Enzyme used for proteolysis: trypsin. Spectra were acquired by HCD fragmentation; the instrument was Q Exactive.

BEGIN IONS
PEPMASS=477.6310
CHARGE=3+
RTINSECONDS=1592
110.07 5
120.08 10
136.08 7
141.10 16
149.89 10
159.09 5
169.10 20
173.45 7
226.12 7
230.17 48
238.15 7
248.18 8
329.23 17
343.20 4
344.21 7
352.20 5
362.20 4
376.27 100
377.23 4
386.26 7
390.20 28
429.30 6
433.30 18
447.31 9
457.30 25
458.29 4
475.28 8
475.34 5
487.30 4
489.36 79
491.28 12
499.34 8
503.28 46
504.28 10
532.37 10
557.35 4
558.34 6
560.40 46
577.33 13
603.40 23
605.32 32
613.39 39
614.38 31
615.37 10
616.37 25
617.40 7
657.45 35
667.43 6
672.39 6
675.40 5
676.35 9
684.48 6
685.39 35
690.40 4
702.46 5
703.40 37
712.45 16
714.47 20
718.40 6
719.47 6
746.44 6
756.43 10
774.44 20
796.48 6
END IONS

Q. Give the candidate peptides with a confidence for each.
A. [+229.1629]-C[+57.0215]LISAPALK[+229.1629]
Confidence: 0.99

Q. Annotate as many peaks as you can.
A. 376.27 -> y_1 | 489.36 -> y_2 | 560.40 -> y_3 | 657.45 -> y_4 | 329.23 -> y_4^2+ | 390.20 -> b_1 | 503.28 -> b_2 | 616.37 -> b_3 | 703.40 -> b_4 | 774.44 -> b_5 | 685.39 -> b_4-H2O | 756.43 -> b_5-H2O | 362.20 -> a_1 | 746.44 -> a_5 | 141.10 -> internal AP-CO | 169.10 -> internal AP | 230.17 -> tag ion

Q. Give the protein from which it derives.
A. Cytosolic Fe-S cluster assembly factor NBP35 (NBP35, Q8H1Q2), residues 328 to 336.

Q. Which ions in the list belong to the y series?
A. y1, y2, y3 and y4.

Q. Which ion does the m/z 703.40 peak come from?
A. Peak m/z 703.40 -> b_4: the first 4 residues (CLIS), charge 1+.